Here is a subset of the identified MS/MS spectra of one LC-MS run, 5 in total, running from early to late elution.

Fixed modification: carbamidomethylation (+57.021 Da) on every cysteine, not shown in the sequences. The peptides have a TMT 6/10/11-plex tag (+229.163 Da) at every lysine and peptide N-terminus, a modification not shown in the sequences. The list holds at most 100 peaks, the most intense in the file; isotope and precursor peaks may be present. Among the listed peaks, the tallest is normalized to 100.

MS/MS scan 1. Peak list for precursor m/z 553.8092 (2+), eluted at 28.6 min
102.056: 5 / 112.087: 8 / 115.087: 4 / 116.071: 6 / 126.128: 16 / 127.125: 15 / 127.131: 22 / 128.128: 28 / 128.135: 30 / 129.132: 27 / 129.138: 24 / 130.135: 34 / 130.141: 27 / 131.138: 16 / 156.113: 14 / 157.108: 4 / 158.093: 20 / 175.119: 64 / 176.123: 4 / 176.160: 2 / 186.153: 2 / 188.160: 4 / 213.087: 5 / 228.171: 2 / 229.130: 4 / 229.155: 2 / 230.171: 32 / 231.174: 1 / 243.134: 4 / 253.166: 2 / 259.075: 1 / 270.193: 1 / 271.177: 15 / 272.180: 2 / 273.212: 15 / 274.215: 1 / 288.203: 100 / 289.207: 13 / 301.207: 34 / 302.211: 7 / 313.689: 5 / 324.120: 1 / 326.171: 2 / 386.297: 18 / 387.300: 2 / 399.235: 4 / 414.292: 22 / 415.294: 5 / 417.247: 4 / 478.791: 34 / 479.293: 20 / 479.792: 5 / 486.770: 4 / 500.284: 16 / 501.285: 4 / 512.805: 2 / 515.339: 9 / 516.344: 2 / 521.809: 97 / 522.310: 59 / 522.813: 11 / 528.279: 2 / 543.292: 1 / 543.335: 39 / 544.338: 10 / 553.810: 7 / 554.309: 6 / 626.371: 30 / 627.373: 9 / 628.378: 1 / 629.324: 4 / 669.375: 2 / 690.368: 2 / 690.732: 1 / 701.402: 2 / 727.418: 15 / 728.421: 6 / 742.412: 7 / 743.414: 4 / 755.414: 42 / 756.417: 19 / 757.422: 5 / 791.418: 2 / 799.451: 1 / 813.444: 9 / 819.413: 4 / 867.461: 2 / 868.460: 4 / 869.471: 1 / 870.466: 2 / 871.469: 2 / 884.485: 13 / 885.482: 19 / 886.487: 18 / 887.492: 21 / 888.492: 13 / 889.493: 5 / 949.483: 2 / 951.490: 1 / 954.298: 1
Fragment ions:
102.056  Imm-E
112.087  Imm-R-NH3
126.128  tag reporter
127.125  tag reporter
127.131  tag reporter
128.128  tag reporter
128.135  tag reporter
129.132  tag reporter
129.138  tag reporter
130.135  tag reporter
130.141  tag reporter
131.138  tag reporter
157.108  y1-H2O
158.093  y1-NH3
175.119  y1
176.123  y1 13C
230.171  cleaved tag
231.174  cleaved tag 13C
243.134  int(IE)
270.193  y2-H2O
271.177  y2-NH3
272.180  y2-NH3 13C
273.212  a1
274.215  a1 13C
288.203  y2
289.207  y2 13C
301.207  b1
302.211  b1 13C
386.297  a2
387.300  a2 13C
399.235  y3-H2O
414.292  b2
415.294  b2 13C
417.247  y3
500.284  y4-CH4SO
501.285  y4-CH4SO 13C
515.339  a3
516.344  a3 13C
521.809  precursor-CH4SO++
522.310  precursor-CH4SO++ 13C
522.813  precursor-CH4SO++ 13C2
543.335  b3
544.338  b3 13C
553.810  precursor++
554.309  precursor++ 13C
626.371  b4-CH4SO
627.373  b4-CH4SO 13C
628.378  b4-CH4SO 13C2
629.324  y5-CH4SO
690.368  b4
742.412  y6-CH4SO
743.414  y6-CH4SO 13C
755.414  b5-CH4SO
756.417  b5-CH4SO 13C
757.422  b5-CH4SO 13C2
791.418  a5
819.413  b5
Top candidate: AIEM[+15.9949]ELR 99%

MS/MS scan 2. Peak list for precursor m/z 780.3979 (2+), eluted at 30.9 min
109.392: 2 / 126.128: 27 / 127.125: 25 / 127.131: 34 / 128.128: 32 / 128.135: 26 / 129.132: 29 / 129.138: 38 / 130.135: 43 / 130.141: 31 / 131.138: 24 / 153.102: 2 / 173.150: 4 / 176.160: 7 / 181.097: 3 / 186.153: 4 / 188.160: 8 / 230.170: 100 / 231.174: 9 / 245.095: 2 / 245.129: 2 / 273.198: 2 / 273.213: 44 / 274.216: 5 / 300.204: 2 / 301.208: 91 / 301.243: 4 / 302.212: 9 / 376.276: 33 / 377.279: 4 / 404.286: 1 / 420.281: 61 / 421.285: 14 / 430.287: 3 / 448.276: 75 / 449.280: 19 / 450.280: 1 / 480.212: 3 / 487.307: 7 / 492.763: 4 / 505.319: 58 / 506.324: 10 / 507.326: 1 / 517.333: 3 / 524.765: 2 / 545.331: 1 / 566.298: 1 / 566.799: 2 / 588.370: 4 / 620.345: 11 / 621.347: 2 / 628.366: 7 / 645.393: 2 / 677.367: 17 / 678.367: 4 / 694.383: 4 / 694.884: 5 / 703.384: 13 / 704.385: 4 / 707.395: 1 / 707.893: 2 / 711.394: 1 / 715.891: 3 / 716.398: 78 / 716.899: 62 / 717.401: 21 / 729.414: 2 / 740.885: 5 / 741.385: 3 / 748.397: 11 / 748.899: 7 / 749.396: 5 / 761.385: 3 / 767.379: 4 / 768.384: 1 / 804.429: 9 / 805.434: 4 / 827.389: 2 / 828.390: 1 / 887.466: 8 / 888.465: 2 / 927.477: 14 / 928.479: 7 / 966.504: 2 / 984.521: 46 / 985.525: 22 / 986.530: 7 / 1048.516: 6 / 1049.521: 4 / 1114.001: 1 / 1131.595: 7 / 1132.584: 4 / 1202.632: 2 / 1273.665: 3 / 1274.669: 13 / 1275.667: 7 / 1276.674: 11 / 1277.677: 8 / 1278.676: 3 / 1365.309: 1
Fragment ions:
126.128  tag reporter
127.125  tag reporter
127.131  tag reporter
128.128  tag reporter
128.135  tag reporter
129.132  tag reporter
129.138  tag reporter
130.135  tag reporter
130.141  tag reporter
131.138  tag reporter
230.170  cleaved tag
231.174  cleaved tag 13C
245.095  int(PM[+15.9949])
245.129  int(FP)
273.213  a1
274.216  a1 13C
301.208  b1
302.212  b1 13C
376.276  y1
377.279  y1 13C
420.281  a2
421.285  a2 13C
448.276  b2
449.280  b2 13C
450.280  b2 13C2
487.307  y2-H2O
505.319  y2
506.324  y2 13C
507.326  y2 13C2
517.333  a3
545.331  b3
620.345  y3
621.347  y3 13C
628.366  b4-CH4SO
703.384  y4-CH4SO
704.385  y4-CH4SO 13C
729.414  b5-CH4SO
748.397  precursor-CH4SO++
748.899  precursor-CH4SO++ 13C
749.396  precursor-CH4SO++ 13C2
767.379  y4
768.384  y4 13C
804.429  y5-CH4SO
805.434  y5-CH4SO 13C
1048.516  y7-CH4SO
1049.521  y7-CH4SO 13C
Top candidate: AFPM[+15.9949]TM[+15.9949]DEK 99%

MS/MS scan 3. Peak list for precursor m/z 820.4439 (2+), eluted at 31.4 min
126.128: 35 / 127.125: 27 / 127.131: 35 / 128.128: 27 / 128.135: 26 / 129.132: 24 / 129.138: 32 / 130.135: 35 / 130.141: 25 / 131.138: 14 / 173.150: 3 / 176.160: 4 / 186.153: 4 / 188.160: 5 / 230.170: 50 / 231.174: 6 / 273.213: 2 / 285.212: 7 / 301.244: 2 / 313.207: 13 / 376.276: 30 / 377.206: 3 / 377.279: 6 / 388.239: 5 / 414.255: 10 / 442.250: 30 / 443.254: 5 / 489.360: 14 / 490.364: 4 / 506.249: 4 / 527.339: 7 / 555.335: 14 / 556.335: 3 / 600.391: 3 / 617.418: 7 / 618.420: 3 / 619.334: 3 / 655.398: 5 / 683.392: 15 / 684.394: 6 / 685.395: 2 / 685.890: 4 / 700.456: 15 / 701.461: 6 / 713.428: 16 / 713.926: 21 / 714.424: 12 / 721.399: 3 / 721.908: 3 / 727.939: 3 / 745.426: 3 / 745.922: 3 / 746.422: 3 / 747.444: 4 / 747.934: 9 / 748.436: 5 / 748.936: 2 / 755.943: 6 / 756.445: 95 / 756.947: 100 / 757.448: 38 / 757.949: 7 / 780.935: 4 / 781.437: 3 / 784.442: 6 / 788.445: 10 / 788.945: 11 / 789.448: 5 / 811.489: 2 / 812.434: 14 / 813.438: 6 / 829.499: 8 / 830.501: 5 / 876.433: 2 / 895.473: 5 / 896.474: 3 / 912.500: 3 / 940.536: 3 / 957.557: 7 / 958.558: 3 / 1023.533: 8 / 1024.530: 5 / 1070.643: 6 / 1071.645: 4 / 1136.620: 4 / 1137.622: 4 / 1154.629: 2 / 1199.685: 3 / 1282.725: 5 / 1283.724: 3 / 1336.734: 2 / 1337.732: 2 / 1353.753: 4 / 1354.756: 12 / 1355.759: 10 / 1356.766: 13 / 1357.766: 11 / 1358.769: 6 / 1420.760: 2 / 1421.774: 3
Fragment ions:
126.128  tag reporter
127.125  tag reporter
127.131  tag reporter
128.128  tag reporter
128.135  tag reporter
129.132  tag reporter
129.138  tag reporter
130.135  tag reporter
130.141  tag reporter
131.138  tag reporter
230.170  cleaved tag
231.174  cleaved tag 13C
376.276  y1
377.206  b1
377.279  y1 13C
442.250  b2-CH4SO
443.254  b2-CH4SO 13C
489.360  y2
490.364  y2 13C
506.249  b2
555.335  b3-CH4SO
556.335  b3-CH4SO 13C
600.391  y3-NH3
617.418  y3
618.420  y3 13C
619.334  b3
683.392  b4-CH4SO
684.394  b4-CH4SO 13C
685.395  b4-CH4SO 13C2
700.456  y4-CH4SO
701.461  y4-CH4SO 13C
788.445  precursor-CH4SO++
788.945  precursor-CH4SO++ 13C
789.448  precursor-CH4SO++ 13C2
812.434  b5-CH4SO
813.438  b5-CH4SO 13C
829.499  y5-CH4SO
830.501  y5-CH4SO 13C
876.433  b5
957.557  y6-CH4SO
958.558  y6-CH4SO 13C
1070.643  y7-CH4SO
1071.645  y7-CH4SO 13C
1199.685  y8-CH4SO
Top candidate: M[+15.9949]ELQEM[+15.9949]QLK 90%

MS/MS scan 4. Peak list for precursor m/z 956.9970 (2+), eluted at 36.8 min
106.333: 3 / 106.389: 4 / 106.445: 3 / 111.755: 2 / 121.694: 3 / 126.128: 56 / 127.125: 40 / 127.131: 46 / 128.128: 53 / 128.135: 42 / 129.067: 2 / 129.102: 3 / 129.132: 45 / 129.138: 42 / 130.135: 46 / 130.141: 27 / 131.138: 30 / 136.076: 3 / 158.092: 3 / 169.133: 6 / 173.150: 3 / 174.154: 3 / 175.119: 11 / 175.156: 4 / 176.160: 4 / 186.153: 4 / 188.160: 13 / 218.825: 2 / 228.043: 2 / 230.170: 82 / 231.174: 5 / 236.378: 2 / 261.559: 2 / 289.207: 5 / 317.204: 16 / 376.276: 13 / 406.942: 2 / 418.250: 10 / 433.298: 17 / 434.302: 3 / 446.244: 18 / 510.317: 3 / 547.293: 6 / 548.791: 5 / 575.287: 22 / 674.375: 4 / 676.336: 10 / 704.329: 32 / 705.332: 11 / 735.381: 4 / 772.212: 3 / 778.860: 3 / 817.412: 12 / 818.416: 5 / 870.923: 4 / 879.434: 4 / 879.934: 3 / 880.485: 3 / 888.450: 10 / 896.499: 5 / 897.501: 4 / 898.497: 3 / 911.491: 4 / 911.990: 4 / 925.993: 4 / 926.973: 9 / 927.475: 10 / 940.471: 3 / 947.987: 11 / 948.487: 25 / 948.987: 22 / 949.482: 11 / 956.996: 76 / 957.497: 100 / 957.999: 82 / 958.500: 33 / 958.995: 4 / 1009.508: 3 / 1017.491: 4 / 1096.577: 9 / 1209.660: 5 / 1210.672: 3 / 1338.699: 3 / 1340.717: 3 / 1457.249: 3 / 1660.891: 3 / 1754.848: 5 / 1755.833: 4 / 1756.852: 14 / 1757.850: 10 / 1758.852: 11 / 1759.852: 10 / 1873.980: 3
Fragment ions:
126.128  tag reporter
127.125  tag reporter
127.131  tag reporter
128.128  tag reporter
128.135  tag reporter
129.132  tag reporter
129.138  tag reporter
130.135  tag reporter
130.141  tag reporter
131.138  tag reporter
158.092  y1-NH3
175.119  y1
230.170  cleaved tag
231.174  cleaved tag 13C
289.207  a1
317.204  b1
418.250  a2
446.244  b2
547.293  a3
575.287  b3
676.336  a4
704.329  b4
705.332  b4 13C
947.987  precursor-H2O++
948.487  precursor-NH3++
948.987  precursor-NH3++ 13C
949.482  precursor-NH3++ 13C2
956.996  precursor++
957.497  precursor++ 13C
957.999  precursor++ 13C2
958.500  precursor++ 13C3
1209.660  y8
1210.672  y8 13C
1338.699  y9
Top candidate: SEEEAKFPTM[+15.9949]NR 90%

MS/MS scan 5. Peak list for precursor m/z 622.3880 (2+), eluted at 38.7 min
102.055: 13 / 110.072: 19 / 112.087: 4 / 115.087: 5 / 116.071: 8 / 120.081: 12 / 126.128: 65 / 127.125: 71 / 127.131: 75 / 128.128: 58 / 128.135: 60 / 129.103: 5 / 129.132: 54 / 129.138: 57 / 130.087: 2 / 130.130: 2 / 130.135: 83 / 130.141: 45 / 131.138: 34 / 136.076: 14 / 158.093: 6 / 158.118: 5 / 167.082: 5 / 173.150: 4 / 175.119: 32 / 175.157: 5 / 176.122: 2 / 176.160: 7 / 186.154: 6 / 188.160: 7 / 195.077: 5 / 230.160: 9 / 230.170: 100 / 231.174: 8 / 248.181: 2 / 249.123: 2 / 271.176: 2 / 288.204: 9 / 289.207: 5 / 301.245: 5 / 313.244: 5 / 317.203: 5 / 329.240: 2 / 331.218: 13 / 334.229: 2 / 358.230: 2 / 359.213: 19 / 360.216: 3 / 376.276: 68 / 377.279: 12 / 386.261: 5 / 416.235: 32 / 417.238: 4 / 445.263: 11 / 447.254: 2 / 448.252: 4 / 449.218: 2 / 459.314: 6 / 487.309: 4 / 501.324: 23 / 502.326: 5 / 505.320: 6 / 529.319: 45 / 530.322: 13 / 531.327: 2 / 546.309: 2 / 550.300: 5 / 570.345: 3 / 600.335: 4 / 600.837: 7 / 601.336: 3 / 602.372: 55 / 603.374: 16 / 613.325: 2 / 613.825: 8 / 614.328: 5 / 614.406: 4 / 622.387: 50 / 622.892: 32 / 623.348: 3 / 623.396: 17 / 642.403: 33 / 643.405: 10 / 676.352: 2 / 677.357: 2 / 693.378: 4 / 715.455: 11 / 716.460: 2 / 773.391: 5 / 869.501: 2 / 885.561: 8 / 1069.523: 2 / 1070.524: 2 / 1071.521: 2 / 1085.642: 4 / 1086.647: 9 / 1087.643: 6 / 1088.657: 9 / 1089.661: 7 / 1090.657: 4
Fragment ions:
102.055  Imm-E
126.128  tag reporter
127.125  tag reporter
127.131  tag reporter
128.128  tag reporter
128.135  tag reporter
129.132  tag reporter
129.138  tag reporter
130.130  tag reporter
130.135  tag reporter
130.141  tag reporter
131.138  tag reporter
230.170  cleaved tag
231.174  cleaved tag 13C
331.218  a1
358.230  y4++
359.213  b1
360.216  b1 13C
376.276  y1
377.279  y1 13C
416.235  b2
417.238  b2 13C
487.309  y2-H2O
501.324  a3
502.326  a3 13C
505.320  y2
529.319  b3
530.322  b3 13C
531.327  b3 13C2
602.372  y3
603.374  y3 13C
614.406  a4
622.387  precursor++
622.892  precursor++ 13C
623.396  precursor++ 13C2
642.403  b4
643.405  b4 13C
715.455  y4
716.460  y4 13C
885.561  y6
Top candidate: EGILPEK 98%

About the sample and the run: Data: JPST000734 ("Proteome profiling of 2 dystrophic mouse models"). Material from Mus musculus was analysed. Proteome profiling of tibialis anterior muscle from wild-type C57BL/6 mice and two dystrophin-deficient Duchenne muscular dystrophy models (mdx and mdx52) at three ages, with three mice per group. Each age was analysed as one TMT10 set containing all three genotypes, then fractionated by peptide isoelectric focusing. Sample conditions: strain: C57BL/6 background; material: tibialis anterior muscle; health: mixed: healthy and Duchenne muscular dystrophy models; time: 80 weeks of age; multiplexed genotypes: wild type, mdx, mdx52 (3 mice each); fraction: IEF fraction 48. enzyme=trypsin. MS2 spectra: HCD, acquired on Q Exactive.